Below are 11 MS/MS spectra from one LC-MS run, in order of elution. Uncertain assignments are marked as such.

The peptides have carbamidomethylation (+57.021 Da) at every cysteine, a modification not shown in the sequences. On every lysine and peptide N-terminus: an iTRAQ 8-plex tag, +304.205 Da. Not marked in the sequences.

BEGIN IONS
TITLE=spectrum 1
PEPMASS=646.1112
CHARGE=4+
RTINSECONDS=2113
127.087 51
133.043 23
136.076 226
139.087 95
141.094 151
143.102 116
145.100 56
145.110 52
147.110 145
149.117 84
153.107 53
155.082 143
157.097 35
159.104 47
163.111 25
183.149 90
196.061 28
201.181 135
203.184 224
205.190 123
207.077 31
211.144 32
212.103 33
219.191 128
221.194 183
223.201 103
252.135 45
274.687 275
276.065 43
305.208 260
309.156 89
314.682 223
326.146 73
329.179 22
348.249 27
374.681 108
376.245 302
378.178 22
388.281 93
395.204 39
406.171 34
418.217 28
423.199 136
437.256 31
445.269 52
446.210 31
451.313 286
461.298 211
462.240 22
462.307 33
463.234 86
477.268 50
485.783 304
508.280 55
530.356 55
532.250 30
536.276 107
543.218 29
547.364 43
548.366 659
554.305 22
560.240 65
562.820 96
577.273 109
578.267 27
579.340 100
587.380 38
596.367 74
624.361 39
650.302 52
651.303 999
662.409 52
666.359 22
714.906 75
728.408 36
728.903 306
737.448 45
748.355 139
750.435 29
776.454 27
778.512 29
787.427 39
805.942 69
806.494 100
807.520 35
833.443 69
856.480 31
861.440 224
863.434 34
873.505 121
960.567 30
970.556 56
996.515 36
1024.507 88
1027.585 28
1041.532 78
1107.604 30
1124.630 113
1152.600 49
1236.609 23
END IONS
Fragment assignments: 451.313 y1; 548.366 y2; 274.687 y2^2; 662.409 y3; 776.454 y4; 873.505 y5; 437.256 y5^2; 970.556 y6; 485.783 y6^2; 1027.585 y7; 1124.630 y8; 562.820 y8^2; 376.245 b1; 536.276 b2; 651.303 b3; 748.355 b4; 861.440 b5; 1024.507 b6; 728.903 b7^2; 805.942 b9^2; 530.356 y2-H2O; 856.480 y5-NH3; 477.268 y6-NH3^2; 1107.604 y8-NH3; 554.305 y8-NH3^2; 348.249 a1; 508.280 a2; 833.443 a5; 127.087 int. PG-CO; 155.082 int. PG; 183.149 int. PI-CO; 211.144 int. PI; 212.103 int. PN; 252.135 int. PGP; 276.065 int. CD; 309.156 int. PPN; 326.146 int. PNN; 423.199 int. PPNN; 577.273 int. PGPPNN; 587.380 int. KPG; 596.367 int. YK; 750.435 int. YKPG; 133.043 Imm-C(cam); 136.076 Imm-Y
Rank 1: ACDPIYKPGPPNNPK at M+1, 99%
PTMs: only the fixed ones
Chemical formula: C95[13C]21H186N29[15N]3O31S
Backbone bonds with an ion: 14 of 14

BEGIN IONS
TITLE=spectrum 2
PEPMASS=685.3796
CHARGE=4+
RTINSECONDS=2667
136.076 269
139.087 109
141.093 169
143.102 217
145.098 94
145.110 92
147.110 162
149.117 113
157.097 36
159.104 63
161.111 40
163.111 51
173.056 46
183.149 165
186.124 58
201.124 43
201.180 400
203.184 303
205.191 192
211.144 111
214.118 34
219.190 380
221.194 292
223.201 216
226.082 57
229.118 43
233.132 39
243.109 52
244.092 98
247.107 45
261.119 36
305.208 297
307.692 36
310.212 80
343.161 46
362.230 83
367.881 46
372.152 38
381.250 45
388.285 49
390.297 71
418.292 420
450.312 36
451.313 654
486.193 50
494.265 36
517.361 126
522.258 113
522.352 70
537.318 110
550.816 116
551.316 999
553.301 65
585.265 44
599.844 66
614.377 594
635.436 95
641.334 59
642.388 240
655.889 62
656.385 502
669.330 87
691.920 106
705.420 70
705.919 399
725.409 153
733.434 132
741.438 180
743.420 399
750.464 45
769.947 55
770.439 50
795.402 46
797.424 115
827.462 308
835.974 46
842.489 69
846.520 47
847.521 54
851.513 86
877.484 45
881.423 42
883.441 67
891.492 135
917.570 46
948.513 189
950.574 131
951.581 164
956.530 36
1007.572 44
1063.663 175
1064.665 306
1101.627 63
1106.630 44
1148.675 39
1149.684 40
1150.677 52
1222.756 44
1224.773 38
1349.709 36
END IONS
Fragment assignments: 451.313 y1; 614.377 y2; 307.692 y2^2; 743.420 y3; 842.489 y4; 956.530 y5; 362.230 b1; 522.258 b2; 669.330 b3; 1101.627 b4; 551.316 b4^2; 599.844 b5^2; 656.385 b6^2; 705.919 b7^2; 741.438 b8^2; 769.947 b9^2; 827.462 b10^2; 891.492 b11^2; 948.513 b12^2; 725.409 y3-H2O; 494.265 a2; 641.334 a3; 173.056 int. GD; 183.149 int. PI-CO; 186.124 int. NV-CO; 201.124 int. VE-CO; 211.144 int. PI; 214.118 int. NV; 229.118 int. VE; 243.109 int. QN; 244.092 int. DQ; 310.212 int. PIV; 343.161 int. NVE; 372.152 int. AGDQ; 381.250 int. PIVA; 136.076 Imm-Y
Rank 1: GCFKPIVAGDQNVEYK at M+1, 99%
PTMs: only the fixed ones
Chemical formula: C102[13C]21H197N30[15N]3O34S
Backbone bonds with an ion: 15 of 15

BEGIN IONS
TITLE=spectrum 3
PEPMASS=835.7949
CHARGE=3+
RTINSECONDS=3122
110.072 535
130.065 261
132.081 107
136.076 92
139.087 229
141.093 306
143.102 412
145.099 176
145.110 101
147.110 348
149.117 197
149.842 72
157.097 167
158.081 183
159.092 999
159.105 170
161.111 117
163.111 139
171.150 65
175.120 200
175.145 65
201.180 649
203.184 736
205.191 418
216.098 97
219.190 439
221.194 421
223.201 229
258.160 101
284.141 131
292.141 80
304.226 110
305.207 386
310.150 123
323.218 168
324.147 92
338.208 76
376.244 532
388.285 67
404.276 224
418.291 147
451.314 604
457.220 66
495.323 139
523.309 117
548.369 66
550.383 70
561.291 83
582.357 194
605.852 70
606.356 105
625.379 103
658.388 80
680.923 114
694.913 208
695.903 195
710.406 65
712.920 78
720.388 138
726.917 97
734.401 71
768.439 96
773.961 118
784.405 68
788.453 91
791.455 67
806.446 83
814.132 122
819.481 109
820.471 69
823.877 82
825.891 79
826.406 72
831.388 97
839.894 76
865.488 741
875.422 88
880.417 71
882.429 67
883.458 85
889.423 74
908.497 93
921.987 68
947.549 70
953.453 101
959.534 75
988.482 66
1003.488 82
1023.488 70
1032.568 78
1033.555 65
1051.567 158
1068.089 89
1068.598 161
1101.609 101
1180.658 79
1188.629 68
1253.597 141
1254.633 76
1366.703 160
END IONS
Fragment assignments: 451.314 y1; 582.357 y2; 768.439 y3; 865.488 y4; 1051.567 y5; 1188.629 y6; 376.244 b1; 523.309 b2; 784.405 b4; 883.458 b5; 658.388 b6^2; 726.917 b7^2; 606.356 b3-CH4SO; 495.323 a2; 110.072 Imm-H; 159.092 Imm-W
Rank 1: AFM(ox)NVKHWPWMK at M+2, 99%
PTMs: oxidation on M3
Chemical formula: C97[13C]21H179N28[15N]3O24S2
Backbone bonds with an ion: 10 of 11

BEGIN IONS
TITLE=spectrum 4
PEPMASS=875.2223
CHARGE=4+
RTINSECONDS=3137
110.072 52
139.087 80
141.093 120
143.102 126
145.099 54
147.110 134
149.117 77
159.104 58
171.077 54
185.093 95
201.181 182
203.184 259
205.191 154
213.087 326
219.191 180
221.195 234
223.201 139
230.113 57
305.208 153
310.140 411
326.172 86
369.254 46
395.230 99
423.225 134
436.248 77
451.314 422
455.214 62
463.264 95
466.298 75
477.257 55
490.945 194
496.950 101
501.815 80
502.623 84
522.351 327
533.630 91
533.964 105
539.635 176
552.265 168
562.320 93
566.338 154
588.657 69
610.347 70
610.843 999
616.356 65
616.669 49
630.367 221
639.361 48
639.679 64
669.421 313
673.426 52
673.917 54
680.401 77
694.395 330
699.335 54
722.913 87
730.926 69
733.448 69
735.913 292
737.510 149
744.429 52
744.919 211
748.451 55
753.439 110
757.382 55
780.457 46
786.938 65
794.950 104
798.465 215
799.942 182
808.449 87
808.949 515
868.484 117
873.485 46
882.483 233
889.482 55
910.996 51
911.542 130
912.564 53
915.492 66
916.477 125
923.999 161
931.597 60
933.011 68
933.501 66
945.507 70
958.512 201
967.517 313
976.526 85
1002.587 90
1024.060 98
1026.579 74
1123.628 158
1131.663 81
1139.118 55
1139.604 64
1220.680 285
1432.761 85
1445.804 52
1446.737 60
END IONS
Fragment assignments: 451.314 y1; 522.351 y2; 669.421 y3; 798.465 y4; 911.542 y5; 1026.579 y6; 1123.628 y7; 562.320 y7^2; 1220.680 y8; 610.843 y8^2; 1432.761 y10; 737.510 b1; 369.254 b1^2; 931.597 b3; 466.298 b3^2; 501.815 b4^2; 1131.663 b5; 566.338 b5^2; 630.367 b6^2; 694.395 b7^2; 463.264 b7^3; 744.919 b8^2; 496.950 b8^3; 808.949 b9^2; 539.635 b9^3; 882.483 b10^2; 588.657 b10^3; 933.011 b11^2; 976.526 b12^2; 780.457 y4-H2O; 735.913 b8-H2O^2; 799.942 b9-H2O^2; 873.485 b10-H2O^2; 923.999 b11-H2O^2; 967.517 b12-H2O^2; 1024.060 b13-H2O^2; 185.093 int. PD-CO; 213.087 int. PD; 230.113 int. QT; 310.140 int. PDP; 326.172 int. LPD; 423.225 int. LPDP; 455.214 int. PDIE; 552.265 int. PPDIE; 699.335 int. PPDIEF; 110.072 Imm-H
Rank 1: KGHAEQQTQFTSLPDPPDIEFAK at M+1, 99%
PTMs: only the fixed ones
Chemical formula: C136[13C]21H246N39[15N]3O47
Backbone bonds with an ion: 20 of 22

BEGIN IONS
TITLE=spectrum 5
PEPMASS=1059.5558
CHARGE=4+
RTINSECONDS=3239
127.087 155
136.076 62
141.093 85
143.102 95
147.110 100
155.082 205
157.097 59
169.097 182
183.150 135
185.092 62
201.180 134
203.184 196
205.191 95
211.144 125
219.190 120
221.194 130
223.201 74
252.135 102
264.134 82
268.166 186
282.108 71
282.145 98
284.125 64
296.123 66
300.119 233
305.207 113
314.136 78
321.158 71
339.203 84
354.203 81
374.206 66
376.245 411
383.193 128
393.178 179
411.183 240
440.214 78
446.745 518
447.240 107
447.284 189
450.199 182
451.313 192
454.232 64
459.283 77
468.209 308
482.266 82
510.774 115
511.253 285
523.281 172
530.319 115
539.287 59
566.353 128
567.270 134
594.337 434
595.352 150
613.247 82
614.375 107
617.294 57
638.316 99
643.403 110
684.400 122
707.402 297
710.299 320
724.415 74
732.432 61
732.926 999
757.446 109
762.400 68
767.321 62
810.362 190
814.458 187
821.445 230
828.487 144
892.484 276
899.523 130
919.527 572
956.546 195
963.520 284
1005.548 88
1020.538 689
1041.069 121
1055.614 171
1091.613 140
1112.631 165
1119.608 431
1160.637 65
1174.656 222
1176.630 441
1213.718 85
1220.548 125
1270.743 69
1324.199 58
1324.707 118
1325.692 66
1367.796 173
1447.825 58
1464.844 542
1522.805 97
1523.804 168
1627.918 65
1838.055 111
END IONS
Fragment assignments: 451.313 y1; 1213.718 y8; 1270.743 y9; 1367.796 y10; 684.400 y10^2; 1464.844 y11; 732.926 y11^2; 1627.918 y12; 814.458 y12^2; 1838.055 y14; 919.527 y14^2; 1005.548 y16^2; 1041.069 y17^2; 1174.656 y20^2; 1324.199 y23^2; 376.245 b1; 523.281 b2; 707.402 b4; 821.445 b5; 892.484 b6; 963.520 b7; 1020.538 b8; 1119.608 b9; 1176.630 b10; 1447.825 y11-NH3; 724.415 y11-NH3^2; 459.283 b2-CH4SO; 530.319 b3-CH4SO; 643.403 b4-CH4SO; 757.446 b5-CH4SO; 828.487 b6-CH4SO; 899.523 b7-CH4SO; 956.546 b8-CH4SO; 1055.614 b9-CH4SO; 1112.631 b10-CH4SO; 1522.805 b14-CH4SO; 1091.613 a9; 127.087 int. GP-CO; 155.082 int. GP; 157.097 int. GV; 169.097 int. PA; 183.150 int. PI-CO; 185.092 int. PS; 211.144 int. PI; 252.135 int. GPP; 264.134 int. PPS-H2O; 268.166 int. PAV; 282.108 int. PSD-H2O; 282.145 int. PPS; 284.125 int. DPA; 296.123 int. PSE-H2O; 300.119 int. PSD; 314.136 int. PSE; 339.203 int. PAVA; 374.206 int. PIY; 383.193 int. DPAV; 411.183 int. PPSE; 468.209 int. PSDPA; 511.253 int. PAVAGD; 613.247 int. PSEPSD; 136.076 Imm-Y; 1324.707 y23^2+i; 1523.804 b14-CH4SO+i
Rank 1: AM(ox)AINAAGVGPPSEPSDPAVAGDPIYPPGPPSRPEVK at M+2, 99%
PTMs: oxidation on M2
Chemical formula: C174[13C]14H298N48[15N]2O58S
Backbone bonds with an ion: 20 of 36

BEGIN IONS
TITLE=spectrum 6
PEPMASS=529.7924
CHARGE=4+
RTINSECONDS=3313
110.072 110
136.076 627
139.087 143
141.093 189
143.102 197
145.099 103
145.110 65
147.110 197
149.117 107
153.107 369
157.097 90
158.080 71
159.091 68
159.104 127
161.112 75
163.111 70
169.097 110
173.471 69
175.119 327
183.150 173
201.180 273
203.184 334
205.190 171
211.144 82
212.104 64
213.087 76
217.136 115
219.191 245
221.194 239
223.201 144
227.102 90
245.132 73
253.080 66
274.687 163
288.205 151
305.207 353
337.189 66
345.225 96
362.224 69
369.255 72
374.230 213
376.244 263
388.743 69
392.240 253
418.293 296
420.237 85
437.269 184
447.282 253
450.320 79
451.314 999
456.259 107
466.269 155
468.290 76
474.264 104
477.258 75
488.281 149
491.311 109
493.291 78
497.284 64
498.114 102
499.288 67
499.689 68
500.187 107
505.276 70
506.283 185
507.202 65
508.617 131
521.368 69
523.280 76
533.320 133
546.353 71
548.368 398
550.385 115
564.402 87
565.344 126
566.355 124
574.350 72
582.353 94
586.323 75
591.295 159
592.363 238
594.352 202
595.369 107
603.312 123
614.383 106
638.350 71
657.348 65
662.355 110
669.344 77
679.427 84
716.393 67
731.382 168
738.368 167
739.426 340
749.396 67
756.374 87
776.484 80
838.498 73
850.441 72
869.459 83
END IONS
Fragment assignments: 451.314 y1; 550.385 y2; 679.427 y3; 776.484 y4; 388.743 y4^2; 437.269 y5^2; 392.240 b1; 506.283 b2; 669.344 b3; 756.374 b4; 869.459 b5; 488.281 b2-H2O; 738.368 b4-H2O; 136.076 Imm-Y; 305.207 intact tag
Rank 1: SNYSIMLEPPEVK at M+1, 99%
PTMs: only the fixed ones
Chemical formula: C81[13C]14H155N21[15N]2O28S
Backbone bonds with an ion: 10 of 12

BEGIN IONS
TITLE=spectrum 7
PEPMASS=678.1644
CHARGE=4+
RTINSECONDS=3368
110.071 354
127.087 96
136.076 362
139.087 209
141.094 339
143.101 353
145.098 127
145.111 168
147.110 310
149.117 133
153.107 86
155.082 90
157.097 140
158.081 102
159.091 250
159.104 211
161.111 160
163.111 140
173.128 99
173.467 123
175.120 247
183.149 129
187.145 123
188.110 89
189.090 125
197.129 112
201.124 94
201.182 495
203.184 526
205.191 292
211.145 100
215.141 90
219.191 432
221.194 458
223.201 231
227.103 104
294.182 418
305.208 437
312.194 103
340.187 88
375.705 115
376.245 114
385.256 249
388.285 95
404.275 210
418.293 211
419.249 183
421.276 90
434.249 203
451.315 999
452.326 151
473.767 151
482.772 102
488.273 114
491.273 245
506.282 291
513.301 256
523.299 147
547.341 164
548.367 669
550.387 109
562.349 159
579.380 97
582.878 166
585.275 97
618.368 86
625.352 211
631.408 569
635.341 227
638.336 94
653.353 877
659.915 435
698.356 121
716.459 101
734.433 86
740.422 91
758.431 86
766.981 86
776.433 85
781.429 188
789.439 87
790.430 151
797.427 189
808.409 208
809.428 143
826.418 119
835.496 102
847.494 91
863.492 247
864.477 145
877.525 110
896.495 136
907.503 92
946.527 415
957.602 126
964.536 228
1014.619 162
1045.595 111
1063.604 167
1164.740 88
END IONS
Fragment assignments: 451.315 y1; 548.367 y2; 1164.740 y5; 582.878 y5^2; 631.408 y6^2; 421.276 y6^3; 659.915 y7^2; 716.459 y8^2; 766.981 y9^2; 419.249 b1; 506.282 b2; 653.353 b3; 863.492 b5; 964.536 b6; 1063.604 b7; 488.273 b2-H2O; 635.341 b3-H2O; 946.527 b6-H2O; 1045.595 b7-H2O; 625.352 a3; 835.496 a5
Rank 1: NSFPITVITLGPPSKPK at M+1, 99%
PTMs: only the fixed ones
Chemical formula: C105[13C]21H210N29[15N]3O32
Backbone bonds with an ion: 13 of 16

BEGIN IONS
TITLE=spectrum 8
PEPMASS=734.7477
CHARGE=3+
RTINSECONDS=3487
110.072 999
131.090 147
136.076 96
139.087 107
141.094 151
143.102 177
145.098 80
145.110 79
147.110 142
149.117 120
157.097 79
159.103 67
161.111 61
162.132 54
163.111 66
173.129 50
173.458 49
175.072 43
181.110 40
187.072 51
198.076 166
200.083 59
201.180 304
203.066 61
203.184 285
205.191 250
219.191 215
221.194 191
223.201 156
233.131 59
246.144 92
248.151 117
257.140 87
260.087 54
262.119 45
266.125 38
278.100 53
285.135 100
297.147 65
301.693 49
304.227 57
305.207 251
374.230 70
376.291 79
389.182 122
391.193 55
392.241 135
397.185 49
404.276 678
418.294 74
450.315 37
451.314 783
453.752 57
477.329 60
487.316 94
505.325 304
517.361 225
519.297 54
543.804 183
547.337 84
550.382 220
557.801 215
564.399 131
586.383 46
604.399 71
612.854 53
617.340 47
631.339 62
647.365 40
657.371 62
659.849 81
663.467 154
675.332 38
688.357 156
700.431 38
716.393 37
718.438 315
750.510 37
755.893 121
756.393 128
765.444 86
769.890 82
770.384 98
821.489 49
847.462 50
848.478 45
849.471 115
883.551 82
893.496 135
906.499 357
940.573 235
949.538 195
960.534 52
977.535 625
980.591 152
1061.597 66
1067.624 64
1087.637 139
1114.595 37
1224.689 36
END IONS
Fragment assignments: 451.314 y1; 550.382 y2; 663.467 y3; 883.551 y5; 940.573 y6; 1087.637 y7; 1224.689 y8; 612.854 y8^2; 404.276 b1; 517.361 b2; 604.399 b3; 718.438 b4; 849.471 b5; 906.499 b6; 977.535 b7; 1114.595 b8; 557.801 b8^2; 631.339 b9^2; 659.849 b10^2; 688.357 b11^2; 769.890 b12^2; 586.383 b3-H2O; 700.431 b4-H2O; 376.291 a1; 949.538 a7; 257.140 int. HF-CO; 262.119 int. FGG; 266.125 int. GAH; 285.135 int. HF; 391.193 int. GGYL; 110.072 Imm-H; 136.076 Imm-Y
Rank 1: VLSNMGAHFGGYLVK at M+1, 99%
PTMs: only the fixed ones
Chemical formula: C87[13C]14H161N25[15N]2O25S
Backbone bonds with an ion: 14 of 14
Protein: Troponin T, slow skeletal muscle (TNNT1, Q75ZZ6)
Species: Sus scrofa

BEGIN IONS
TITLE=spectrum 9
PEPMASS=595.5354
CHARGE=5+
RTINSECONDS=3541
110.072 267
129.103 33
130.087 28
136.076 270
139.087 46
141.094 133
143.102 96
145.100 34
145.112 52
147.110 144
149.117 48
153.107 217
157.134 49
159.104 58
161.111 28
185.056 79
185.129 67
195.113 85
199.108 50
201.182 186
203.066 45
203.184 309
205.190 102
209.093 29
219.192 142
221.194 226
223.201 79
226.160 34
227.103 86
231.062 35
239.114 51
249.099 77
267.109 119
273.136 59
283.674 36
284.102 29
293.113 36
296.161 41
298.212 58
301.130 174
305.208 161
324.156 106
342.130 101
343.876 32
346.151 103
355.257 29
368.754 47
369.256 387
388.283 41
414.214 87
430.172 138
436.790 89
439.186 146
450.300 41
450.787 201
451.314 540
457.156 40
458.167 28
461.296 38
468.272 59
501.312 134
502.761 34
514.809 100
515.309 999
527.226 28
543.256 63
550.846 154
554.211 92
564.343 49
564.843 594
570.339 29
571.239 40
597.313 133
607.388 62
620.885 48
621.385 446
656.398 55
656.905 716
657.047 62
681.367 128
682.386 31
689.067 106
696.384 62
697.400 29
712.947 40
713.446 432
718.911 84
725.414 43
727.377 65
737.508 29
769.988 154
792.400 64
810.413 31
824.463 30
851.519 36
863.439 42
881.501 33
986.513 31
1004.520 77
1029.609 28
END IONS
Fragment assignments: 451.314 y1; 226.160 y1^2; 283.674 y2^2; 681.367 y3; 810.413 y4; 1004.520 y6; 502.761 y6^2; 737.508 b1; 369.256 b1^2; 450.787 b2^2; 1029.609 b3; 515.309 b3^2; 564.843 b4^2; 621.385 b5^2; 656.905 b6^2; 713.446 b7^2; 769.988 b8^2; 851.519 b9^2; 689.067 b12^3; 792.400 y4-H2O; 986.513 y6-H2O; 195.113 int. PP; 199.108 int. EP-CO; 209.093 int. EP-H2O; 227.103 int. EP; 239.114 int. HE-CO; 249.099 int. HE-H2O; 267.109 int. HE; 293.113 int. YE; 298.212 int. LAL; 301.130 int. YH; 324.156 int. EPP; 342.130 int. PED; 414.214 int. LYH; 430.172 int. YHE; 457.156 int. PEDD; 543.256 int. LYHE; 110.072 Imm-H; 136.076 Imm-Y
Rank 1: KYEVLALLYHEPPEDDK at M+2, 99%
PTMs: only the fixed ones
Chemical formula: C116[13C]21H215N30[15N]3O39
Backbone bonds with an ion: 15 of 16
Protein: Calsequestrin (CASQ1, A0A8D0QQ55)
Species: Sus scrofa

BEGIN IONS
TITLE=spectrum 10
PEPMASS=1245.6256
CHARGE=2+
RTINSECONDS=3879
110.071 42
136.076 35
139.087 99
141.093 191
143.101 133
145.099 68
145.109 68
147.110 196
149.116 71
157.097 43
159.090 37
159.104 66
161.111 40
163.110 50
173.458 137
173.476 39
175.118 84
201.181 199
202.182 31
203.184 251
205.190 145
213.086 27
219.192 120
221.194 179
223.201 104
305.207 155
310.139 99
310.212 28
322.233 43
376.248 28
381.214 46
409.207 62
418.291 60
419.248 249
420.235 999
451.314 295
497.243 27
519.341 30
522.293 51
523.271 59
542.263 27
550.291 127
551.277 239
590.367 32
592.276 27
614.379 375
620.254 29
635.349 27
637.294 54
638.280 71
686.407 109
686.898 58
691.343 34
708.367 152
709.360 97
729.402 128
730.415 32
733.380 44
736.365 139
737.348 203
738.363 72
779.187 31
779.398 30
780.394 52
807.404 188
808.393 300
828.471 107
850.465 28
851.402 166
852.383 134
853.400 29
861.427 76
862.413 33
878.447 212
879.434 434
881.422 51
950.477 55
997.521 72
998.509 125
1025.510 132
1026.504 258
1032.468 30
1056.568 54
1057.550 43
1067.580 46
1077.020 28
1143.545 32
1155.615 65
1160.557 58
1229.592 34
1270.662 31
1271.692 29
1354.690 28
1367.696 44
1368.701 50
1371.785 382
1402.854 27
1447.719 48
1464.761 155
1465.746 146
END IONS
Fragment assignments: 451.314 y1; 614.379 y2; 729.402 y3; 828.471 y4; 1056.568 y7; 1155.615 y8; 1270.662 y9; 1367.696 y10; 1464.761 y11; 420.235 b1; 551.277 b2; 737.348 b3; 808.393 b4; 879.434 b5; 1026.504 b6; 1447.719 y11-NH3; 861.427 b5-H2O; 862.413 b5-NH3; 709.360 a3; 780.394 a4; 310.139 int. PPD; 409.207 int. PPDV; 136.076 Imm-Y; 159.090 Imm-W; 1368.701 y10+i
Rank 1: N(deam)MWAAFPPDVGGNVDYK, 90%
PTMs: deamidation on N1
Chemical formula: C100[13C]14H168N26[15N]2O32S
Backbone bonds with an ion: 14 of 16

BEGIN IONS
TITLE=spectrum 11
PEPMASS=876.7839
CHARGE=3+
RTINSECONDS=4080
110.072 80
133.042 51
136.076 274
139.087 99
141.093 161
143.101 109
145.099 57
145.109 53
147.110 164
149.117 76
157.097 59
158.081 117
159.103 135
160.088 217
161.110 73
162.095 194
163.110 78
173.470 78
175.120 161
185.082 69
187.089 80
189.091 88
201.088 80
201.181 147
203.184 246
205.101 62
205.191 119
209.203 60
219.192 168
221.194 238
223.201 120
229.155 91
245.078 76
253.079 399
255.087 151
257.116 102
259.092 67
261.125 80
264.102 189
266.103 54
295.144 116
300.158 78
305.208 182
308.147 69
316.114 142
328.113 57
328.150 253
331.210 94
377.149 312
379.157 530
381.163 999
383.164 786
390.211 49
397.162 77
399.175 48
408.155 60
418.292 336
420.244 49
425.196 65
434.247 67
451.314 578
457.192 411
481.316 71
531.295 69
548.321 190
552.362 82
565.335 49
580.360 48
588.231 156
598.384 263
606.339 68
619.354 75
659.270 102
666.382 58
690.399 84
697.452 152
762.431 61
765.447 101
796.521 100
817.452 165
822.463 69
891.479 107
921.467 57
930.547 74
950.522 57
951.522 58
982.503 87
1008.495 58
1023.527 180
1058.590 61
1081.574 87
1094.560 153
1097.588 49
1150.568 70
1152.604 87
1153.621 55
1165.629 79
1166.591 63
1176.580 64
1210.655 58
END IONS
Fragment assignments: 175.120 y1; 390.211 y4; 817.452 y9; 930.547 y10; 1058.590 y11; 434.247 b1; 606.339 b3; 921.467 b5; 1008.495 b6; 1176.580 b8-H2O
Rank 1: EATWESVSMMLQLGGTVIGSAR at M+1, 80%

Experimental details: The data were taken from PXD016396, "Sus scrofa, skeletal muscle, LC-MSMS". The sample derives from Sus scrofa domesticus. Muscle lysed in SDS/urea buffer with PMSF, reduced with TCEP, alkylated with iodoacetamide, trypsin digested, iTRAQ 8-plex labelled, pooled and fractionated; nano-LC-MS/MS on an Orbitrap instrument. Sample conditions: run type: fraction series; strain: Duroc x Landrace x Large White crossbred; material: longissimus dorsi skeletal muscle; multiplexed diets: control (1.31% lysine), lysine deficiency (0.83% lysine), lysine rescue, pooled reference; fraction: 14. Digested with trypsin. Mass spectrometer Orbitrap Fusion, fragmentation HCD.